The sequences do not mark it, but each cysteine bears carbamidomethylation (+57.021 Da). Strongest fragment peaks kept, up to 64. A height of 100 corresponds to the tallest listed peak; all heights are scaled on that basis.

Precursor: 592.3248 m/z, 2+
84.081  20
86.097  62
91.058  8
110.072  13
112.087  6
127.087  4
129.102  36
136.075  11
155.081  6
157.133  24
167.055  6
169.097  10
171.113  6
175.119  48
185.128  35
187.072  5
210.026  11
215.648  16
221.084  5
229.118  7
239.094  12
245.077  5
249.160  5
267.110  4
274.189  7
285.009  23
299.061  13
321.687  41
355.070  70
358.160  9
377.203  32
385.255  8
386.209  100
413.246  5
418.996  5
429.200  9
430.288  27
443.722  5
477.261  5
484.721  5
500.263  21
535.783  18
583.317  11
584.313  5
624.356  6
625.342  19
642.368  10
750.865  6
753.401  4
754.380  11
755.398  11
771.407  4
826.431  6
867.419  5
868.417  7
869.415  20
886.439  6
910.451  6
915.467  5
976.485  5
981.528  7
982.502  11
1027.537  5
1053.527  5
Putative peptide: LAIDEPDRVR - 99%
PTMs: none
Elemental formula: C50H86N16O17
Theoretical neutral mass: 1182.6357 Da
Error: -0.5 ppm
Explained intensity: 60%
Bond coverage: 8 of 9
Taxon: Frankia alni
Observed mass: 1182.635 Da
Peak assignments: [(386.209, "y6^2"), (86.097, "immonium L/I"), (175.119, "y1"), (321.687, "y5^2"), (185.128, "b2"), (377.203, "y6-H2O^2"), (430.288, "y3"), (157.133, "a2"), (500.263, "y8^2"), (869.415, "y7-NH3"), (625.342, "y5-NH3"), (535.783, "y9^2"), (754.380, "y6-NH3"), (583.317, "p-H2O^2"), (982.502, "y8-NH3"), (642.368, "y5"), (358.160, "internal IDE"), (429.200, "internal AIDE"), (229.118, "internal ID"), (274.189, "y2"), (112.087, "immonium R-NH3"), (624.356, "y5-H2O"), (886.439, "y7"), (443.722, "y7^2"), (245.077, "internal DE"), (1053.527, "y9-NH3"), (771.407, "y6"), (753.401, "y6-H2O")]

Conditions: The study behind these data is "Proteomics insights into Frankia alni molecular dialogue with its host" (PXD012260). Taxonomy: Frankia alni ACN14a. Experimental condition: strain: ACN14a. enzyme=trypsin. Instrument: Q Exactive.